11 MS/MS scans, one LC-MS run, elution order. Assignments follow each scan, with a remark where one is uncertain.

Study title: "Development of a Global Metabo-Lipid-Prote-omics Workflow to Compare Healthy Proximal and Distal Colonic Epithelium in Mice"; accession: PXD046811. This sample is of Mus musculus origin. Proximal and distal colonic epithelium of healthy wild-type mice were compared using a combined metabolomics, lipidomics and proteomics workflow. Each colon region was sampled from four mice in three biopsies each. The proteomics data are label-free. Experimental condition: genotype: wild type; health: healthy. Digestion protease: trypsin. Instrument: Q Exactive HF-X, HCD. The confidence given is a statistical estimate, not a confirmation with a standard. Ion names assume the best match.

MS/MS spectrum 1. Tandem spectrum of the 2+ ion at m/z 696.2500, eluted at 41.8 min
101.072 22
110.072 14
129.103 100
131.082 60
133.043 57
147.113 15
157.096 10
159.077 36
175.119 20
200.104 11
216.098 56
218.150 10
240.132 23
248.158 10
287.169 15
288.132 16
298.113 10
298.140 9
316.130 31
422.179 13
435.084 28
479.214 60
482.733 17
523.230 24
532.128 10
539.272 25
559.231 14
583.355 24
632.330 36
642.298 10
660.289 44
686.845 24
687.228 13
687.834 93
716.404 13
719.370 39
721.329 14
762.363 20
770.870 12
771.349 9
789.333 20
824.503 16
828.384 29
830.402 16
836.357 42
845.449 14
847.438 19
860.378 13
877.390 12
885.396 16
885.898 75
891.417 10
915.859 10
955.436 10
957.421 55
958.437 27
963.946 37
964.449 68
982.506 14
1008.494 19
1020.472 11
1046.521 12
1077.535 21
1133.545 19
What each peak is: {"175.119": "y1+ +R", "422.179": "y3+ +SC[Carbamidomethyl]", "523.230": "y4+ +T", "660.289": "y5+ +H", "789.333": "y6+ +E", "860.378": "y7+ +A", "957.421": "y8+ +P", "479.214": "y8++", "559.231": "y9++ +C[Carbamidomethyl]", "435.084": "b3+ +C[Pyro-carbamidomethyl]MC[Carbamidomethyl]", "110.072": "immonium H", "133.043": "immonium C(cam)"}
Ranked matches: {"C[Pyro-carbamidomethyl]MC[Carbamidomethyl]PAEHTSC[Carbamidomethyl]R": 0.75}

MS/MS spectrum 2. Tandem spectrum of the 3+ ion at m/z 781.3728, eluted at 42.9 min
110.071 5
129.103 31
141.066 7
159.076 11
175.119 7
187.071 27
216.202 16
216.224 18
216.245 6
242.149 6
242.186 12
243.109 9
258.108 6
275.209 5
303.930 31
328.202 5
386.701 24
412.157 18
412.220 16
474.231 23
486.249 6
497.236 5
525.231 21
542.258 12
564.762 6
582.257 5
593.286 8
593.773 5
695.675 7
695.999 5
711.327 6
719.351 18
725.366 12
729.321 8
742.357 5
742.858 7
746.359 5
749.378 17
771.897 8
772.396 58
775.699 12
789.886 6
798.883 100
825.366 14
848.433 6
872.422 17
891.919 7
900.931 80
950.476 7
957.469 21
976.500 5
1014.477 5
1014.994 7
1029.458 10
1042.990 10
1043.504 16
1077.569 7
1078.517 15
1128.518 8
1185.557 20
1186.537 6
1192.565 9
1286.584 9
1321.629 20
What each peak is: {"175.119": "y1+ +R", "474.231": "y4+ +P[Oxidation]GE", "772.396": "y7+ +P[Oxidation]GK", "386.701": "y7++", "1128.518": "y11+", "564.762": "y11++", "1185.557": "y12+ +G", "593.286": "y12++", "742.357": "y15++ +GP[Oxidation]K", "798.883": "y16++ +P[Oxidation]", "872.422": "y17++ +F", "900.931": "y18++ +G", "957.469": "y19++ +I", "1014.477": "y20++ +N", "1042.990": "y21++ +G", "695.675": "y21+++", "1078.517": "y22++ +A", "187.071": "b2+ +GE", "258.108": "b3+ +A", "542.258": "b6+ +GNI", "746.359": "b8+ +GF", "1029.458": "b11+ +P[Oxidation]GP[Oxidation]", "789.886": "y16-H2O++", "891.919": "y18-H2O++", "525.231": "b6-NH3+", "582.257": "b7-NH3+", "729.321": "b8-NH3+", "719.351": "b16-H2O++", "159.076": "a2+", "775.699": "precursor-NH3+++", "242.149": "P[Oxidation]K internal", "243.109": "AGN internal", "412.220": "P[Oxidation]GP[Oxidation]K internal", "742.858": "y15++ isotope"}
Ranked matches: {"GEAGNIGFP[Oxidation]GP[Oxidation]KGPSGDP[Oxidation]GKP[Oxidation]GER": 0.75}

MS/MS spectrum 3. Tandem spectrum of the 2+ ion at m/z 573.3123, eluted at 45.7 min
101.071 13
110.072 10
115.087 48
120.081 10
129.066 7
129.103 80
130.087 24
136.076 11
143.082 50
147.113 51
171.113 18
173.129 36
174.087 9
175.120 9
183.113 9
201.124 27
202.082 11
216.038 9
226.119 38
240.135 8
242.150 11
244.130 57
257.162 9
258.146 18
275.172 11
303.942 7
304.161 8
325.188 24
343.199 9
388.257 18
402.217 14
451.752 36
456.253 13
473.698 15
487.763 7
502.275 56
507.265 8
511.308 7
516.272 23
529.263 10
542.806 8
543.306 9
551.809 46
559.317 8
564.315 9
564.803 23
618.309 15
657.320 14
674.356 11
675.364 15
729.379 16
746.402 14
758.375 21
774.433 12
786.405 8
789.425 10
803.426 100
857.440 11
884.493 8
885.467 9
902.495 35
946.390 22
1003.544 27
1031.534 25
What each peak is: {"147.113": "y1+ +K", "275.172": "y2+ +Q", "388.257": "y3+ +I", "618.309": "y5+ +DD", "746.402": "y6+ +K", "803.426": "y7+ +G", "402.217": "y7++", "902.495": "y8+ +V", "451.752": "y8++", "1003.544": "y9+ +T", "502.275": "y9++", "143.082": "b1+ +[Carbamyl]-V", "244.130": "b2+ +T", "343.199": "b3+ +V", "758.375": "b7+", "129.103": "y1-H2O+", "130.087": "y1-NH3+", "257.162": "y2-H2O+", "258.146": "y2-NH3+", "729.379": "y6-NH3+", "786.405": "y7-NH3+", "884.493": "y8-H2O+", "885.467": "y8-NH3+", "226.119": "b2-H2O+", "325.188": "b3-H2O+", "115.087": "a1+", "564.803": "precursor-NH3++", "173.129": "TV-CO internal", "183.113": "TV-H2O internal", "201.124": "TV internal", "242.150": "IQ internal", "101.071": "immonium Q"}
Ranked matches: {"[Carbamyl]-VTVGKDDIQK": 0.90}
Protein: Myosin-11 (Myh11, O08638)
Location: 69-78

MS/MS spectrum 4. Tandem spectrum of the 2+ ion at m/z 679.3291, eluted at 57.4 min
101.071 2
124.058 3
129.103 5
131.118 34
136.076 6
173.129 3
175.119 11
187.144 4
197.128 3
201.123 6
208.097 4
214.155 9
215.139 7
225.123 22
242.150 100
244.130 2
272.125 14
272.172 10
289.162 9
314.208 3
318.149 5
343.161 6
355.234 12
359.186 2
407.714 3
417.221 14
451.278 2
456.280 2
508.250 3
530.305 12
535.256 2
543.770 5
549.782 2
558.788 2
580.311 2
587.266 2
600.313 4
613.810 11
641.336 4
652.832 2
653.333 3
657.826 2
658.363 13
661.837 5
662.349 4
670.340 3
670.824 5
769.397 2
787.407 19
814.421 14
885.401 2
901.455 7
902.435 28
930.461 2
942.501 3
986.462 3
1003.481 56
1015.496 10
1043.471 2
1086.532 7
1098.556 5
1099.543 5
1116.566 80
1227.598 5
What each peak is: {"175.119": "y1+ +R", "580.311": "y4+ +ELY", "359.186": "y5++ +H", "814.421": "y6+ +P", "407.714": "y6++", "901.455": "y7+ +S", "1015.496": "y8+ +N", "508.250": "y8++", "1086.532": "y9+ +A", "543.770": "y9++", "600.313": "y10++ +I", "272.125": "b2+ +[Carbamyl]-DI", "343.161": "b3+ +A", "535.256": "y9-NH3++", "244.130": "a2+", "136.076": "immonium Y"}
Ranked matches: {"[Carbamyl]-DIANSPHELYR": 0.75}

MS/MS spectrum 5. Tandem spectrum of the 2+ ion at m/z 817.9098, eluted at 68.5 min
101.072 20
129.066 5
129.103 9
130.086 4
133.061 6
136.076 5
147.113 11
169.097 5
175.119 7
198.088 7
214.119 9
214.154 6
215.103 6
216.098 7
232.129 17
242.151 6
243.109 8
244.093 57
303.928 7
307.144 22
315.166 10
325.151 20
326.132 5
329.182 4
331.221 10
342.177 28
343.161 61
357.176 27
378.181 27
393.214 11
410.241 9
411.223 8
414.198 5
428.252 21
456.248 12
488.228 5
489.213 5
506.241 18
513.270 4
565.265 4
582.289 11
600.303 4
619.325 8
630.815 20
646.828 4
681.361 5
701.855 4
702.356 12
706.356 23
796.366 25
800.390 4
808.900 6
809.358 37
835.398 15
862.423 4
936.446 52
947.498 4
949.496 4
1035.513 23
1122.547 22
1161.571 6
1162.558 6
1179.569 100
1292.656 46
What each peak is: {"147.113": "y1+ +K", "307.144": "y2+ +C[Carbamidomethyl]", "378.181": "y3+ +A", "506.241": "y4+ +Q", "619.325": "y5+ +L", "706.356": "y6+ +S", "835.398": "y7+ +E", "936.446": "y8+ +T", "1035.513": "y9+ +V", "1122.547": "y10+ +S", "1179.569": "y11+ +G", "1292.656": "y12+ +I", "646.828": "y12++", "215.103": "b2+ +VN[Deamidated]", "343.161": "b3+ +Q", "456.248": "b4+ +I", "513.270": "b5+ +G", "600.303": "b6+ +S", "129.103": "y1-H2O+", "130.086": "y1-NH3+", "488.228": "y4-H2O+", "489.213": "y4-NH3+", "1161.571": "y11-H2O+", "701.855": "y13-H2O++", "325.151": "b3-H2O+", "326.132": "b3-NH3+", "582.289": "b6-H2O+", "681.361": "b7-H2O+", "315.166": "a3+", "428.252": "a4+", "808.900": "precursor-H2O++", "214.154": "QI-CO internal", "216.098": "N[Deamidated]Q-CO internal", "242.151": "QI internal", "244.093": "N[Deamidated]Q internal", "329.182": "SLQ internal", "357.176": "N[Deamidated]QI internal", "414.198": "N[Deamidated]QIG internal", "101.072": "immonium Q"}
Ranked matches: {"VN[Deamidated]QIGSVTESLQAC[Carbamidomethyl]K": 0.95}

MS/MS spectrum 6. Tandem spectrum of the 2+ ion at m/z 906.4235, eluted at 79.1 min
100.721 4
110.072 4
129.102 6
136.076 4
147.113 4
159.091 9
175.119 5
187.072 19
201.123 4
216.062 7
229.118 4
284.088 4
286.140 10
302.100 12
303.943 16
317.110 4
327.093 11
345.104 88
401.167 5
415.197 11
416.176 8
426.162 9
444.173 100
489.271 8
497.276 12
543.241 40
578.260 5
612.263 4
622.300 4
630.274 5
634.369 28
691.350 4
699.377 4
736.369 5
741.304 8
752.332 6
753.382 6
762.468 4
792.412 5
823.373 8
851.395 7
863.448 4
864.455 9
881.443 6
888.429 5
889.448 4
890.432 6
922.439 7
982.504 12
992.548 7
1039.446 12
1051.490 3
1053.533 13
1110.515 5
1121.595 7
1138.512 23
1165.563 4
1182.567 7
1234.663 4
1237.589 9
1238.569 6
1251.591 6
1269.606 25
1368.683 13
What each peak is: {"497.276": "y4+", "753.382": "y6+ +QQ", "881.443": "y7+ +Q", "982.504": "y8+ +T", "1053.533": "y9+ +A", "1182.567": "y10+ +E", "1269.606": "y11+ +S", "1368.683": "y12+ +V", "216.062": "b2+ +[Carbamyl]-DG", "345.104": "b3+ +E", "444.173": "b4+ +V", "543.241": "b5+ +V", "630.274": "b6+ +S", "736.369": "y6-NH3+", "863.448": "y7-H2O+", "1165.563": "y10-NH3+", "1251.591": "y11-H2O+", "327.093": "b3-H2O+", "426.162": "b4-H2O+", "612.263": "b6-H2O+", "741.304": "b7-H2O+", "317.110": "a3+", "416.176": "a4+", "187.072": "GE internal", "201.123": "EV-CO internal", "229.118": "EV internal", "286.140": "GEV internal", "110.072": "immonium H"}
Ranked matches: {"[Carbamyl]-DGEVVSEATQQQHEVL": 0.90}
Protein: Desmin (Des, P31001)
Location: 454-469

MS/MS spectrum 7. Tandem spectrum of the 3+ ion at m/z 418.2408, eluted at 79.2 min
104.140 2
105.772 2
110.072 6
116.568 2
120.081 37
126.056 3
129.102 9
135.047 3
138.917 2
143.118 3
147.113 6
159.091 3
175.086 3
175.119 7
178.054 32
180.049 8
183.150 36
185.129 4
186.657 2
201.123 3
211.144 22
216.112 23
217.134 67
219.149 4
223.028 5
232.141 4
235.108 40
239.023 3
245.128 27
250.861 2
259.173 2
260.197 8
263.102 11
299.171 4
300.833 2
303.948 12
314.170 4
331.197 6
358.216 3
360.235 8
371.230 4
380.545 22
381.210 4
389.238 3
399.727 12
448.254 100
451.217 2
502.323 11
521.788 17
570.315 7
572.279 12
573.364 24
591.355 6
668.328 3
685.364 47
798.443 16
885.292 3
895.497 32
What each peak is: {"175.119": "y1+ +R", "232.141": "y2+ +G", "360.235": "y3+ +K", "572.279": "y5+ +D[Dehydrated]D", "685.364": "y6+ +I", "798.443": "y7+ +I", "399.727": "y7++", "895.497": "y8+ +P", "448.254": "y8++", "299.171": "y8+++", "521.788": "y9++ +F", "570.315": "y10++ +P", "380.545": "y10+++", "211.144": "b2+ +LP", "358.216": "b3+ +F", "183.150": "a2+", "217.134": "PF-CO internal", "245.128": "PF internal", "120.081": "immonium F"}
Ranked matches: {"LPFPIID[Dehydrated]DKGR": 0.45, "LPFPIIDD[Dehydrated]KGR": 0.45}
The site of the modification is ambiguous.
Protein: Peroxiredoxin-6 (Prdx6, O08709)
Location: 98-108

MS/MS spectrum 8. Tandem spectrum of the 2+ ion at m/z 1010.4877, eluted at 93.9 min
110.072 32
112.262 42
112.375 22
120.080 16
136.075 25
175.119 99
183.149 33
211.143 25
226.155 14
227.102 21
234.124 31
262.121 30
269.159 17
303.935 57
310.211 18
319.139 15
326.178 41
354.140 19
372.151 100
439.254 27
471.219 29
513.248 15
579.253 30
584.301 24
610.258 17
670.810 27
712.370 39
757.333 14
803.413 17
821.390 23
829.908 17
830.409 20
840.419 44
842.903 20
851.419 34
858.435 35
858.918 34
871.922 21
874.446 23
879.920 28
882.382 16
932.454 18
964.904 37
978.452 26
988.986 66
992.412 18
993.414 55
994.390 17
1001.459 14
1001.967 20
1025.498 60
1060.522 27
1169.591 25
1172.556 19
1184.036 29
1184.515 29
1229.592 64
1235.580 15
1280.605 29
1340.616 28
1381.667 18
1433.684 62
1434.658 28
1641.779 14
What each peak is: {"372.151": "y3+ +HSE", "471.219": "y4+ +V", "584.301": "y5+ +L", "712.370": "y7+ +GA", "840.419": "y9+ +GA", "1025.498": "y11+ +GQ", "513.248": "y11++", "1172.556": "y12+ +F", "1229.592": "y13+ +G", "1433.684": "y15+ +GF", "851.419": "y17++ +PK[Carbamyl]", "879.920": "y18++ +G", "262.121": "b2+ +NF", "319.139": "b3+ +G", "354.140": "y3-H2O+", "842.903": "y17-NH3++", "830.409": "b8-H2O+", "978.452": "b9-NH3+", "234.124": "a2+", "1001.967": "precursor-NH3++", "110.072": "immonium H", "120.080": "immonium F"}
Ranked matches: {"NFGPK[Carbamyl]GFGFGQGAGALVHSE": 0.90}
Protein: Cysteine and glycine-rich protein 1 (Csrp1, P97315)
Location: 174-193

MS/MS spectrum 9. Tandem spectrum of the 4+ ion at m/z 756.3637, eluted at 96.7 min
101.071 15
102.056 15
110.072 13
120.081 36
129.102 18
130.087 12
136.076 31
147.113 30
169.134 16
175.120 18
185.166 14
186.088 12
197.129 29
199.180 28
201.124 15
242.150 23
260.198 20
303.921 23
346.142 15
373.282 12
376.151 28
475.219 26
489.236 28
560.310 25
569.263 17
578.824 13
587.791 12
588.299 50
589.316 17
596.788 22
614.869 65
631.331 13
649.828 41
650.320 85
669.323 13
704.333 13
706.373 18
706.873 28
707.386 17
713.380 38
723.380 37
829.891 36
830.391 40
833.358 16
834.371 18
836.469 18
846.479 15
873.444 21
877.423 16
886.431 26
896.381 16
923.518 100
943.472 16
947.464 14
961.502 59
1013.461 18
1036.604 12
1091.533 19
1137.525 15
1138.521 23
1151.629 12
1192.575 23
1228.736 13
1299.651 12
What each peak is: {"175.120": "y1+ +R", "669.323": "y12++", "829.891": "y15++ +GTY", "886.431": "y16++ +I", "896.381": "b7+", "1137.525": "b9+ +LQ", "569.263": "b9++", "877.423": "y16-H2O++", "101.071": "immonium Q", "102.056": "immonium E", "110.072": "immonium H", "136.076": "immonium Y", "830.391": "y15++ isotope", "1138.521": "b9+ isotope"}
Ranked matches: {"WMHPSQELQIIGTYAQTEMGHGTHLR as its M+1 isotope": 0.65}

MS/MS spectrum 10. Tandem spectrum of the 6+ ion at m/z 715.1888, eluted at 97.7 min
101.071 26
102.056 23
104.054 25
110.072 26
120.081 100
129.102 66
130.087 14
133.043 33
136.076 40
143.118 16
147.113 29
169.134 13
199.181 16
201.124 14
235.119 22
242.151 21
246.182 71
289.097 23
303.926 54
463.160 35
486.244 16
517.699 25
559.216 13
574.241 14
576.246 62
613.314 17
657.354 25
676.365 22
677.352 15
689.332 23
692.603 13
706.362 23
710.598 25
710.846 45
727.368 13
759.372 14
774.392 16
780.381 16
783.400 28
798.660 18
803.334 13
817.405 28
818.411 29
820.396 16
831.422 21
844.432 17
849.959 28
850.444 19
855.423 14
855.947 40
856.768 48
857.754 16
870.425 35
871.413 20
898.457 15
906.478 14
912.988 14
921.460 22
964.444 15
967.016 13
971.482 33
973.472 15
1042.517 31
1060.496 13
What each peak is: {"147.113": "y1+ +K", "246.182": "y2+ +V", "783.400": "y7+", "870.425": "y8+ +S", "971.482": "y9+ +T", "486.244": "y9++", "1042.517": "y10+ +A", "676.365": "y13++ +PVL", "849.959": "y16++ +PHL", "967.016": "y18++ +PH", "463.160": "b4+", "576.246": "b5+ +I", "689.332": "b6+ +I", "964.444": "b8+ +QF", "129.102": "y1-H2O+", "130.087": "y1-NH3+", "559.216": "b5-NH3+", "101.071": "immonium Q", "102.056": "immonium E", "104.054": "immonium M", "110.072": "immonium H", "120.081": "immonium F", "133.043": "immonium C(cam)"}
Ranked matches: {"SSC[Carbamidomethyl]QIIQFMEGDKGGVVNC[Carbamidomethyl]LEPHPHLPVLATSGLDHDVK as its M+1 isotope": 0.85}
Protein: DDB1- and CUL4-associated factor 8 (Dcaf8, Q8N7N5)
Location: 459-497

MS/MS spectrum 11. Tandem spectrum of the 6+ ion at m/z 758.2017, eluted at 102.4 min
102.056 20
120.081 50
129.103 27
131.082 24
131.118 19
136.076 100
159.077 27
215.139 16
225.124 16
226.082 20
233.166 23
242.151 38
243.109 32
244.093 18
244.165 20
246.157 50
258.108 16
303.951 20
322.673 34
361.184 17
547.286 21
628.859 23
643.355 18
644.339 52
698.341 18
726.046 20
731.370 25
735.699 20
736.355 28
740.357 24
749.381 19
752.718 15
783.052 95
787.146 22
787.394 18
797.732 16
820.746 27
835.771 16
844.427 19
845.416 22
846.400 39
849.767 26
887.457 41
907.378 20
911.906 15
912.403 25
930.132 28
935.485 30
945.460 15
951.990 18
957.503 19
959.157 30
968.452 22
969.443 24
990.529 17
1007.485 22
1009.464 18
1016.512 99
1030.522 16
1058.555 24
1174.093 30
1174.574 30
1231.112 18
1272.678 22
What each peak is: {"246.157": "y2+ +AR", "361.184": "y3+ +N[Deamidated]", "547.286": "y5+ +SV", "644.339": "y6+ +P", "322.673": "y6++", "731.370": "y7+ +S", "846.400": "y8+ +D", "1009.464": "y9+ +Y", "735.699": "b19+++", "1174.093": "b21++ +AA", "783.052": "b21+++", "820.746": "b22+++ +I", "844.427": "b23+++ +A", "930.132": "b25+++ +QE", "102.056": "immonium E", "120.081": "immonium F", "136.076": "immonium Y"}
Ranked matches: {"KHEAFESDLAAHQDRVEQIAAIAQELNELDYYDSPSVN[Deamidated]AR": 0.90}
Protein: Alpha-actinin-1 (Actn1, Q7TPR4)
Location: 436-475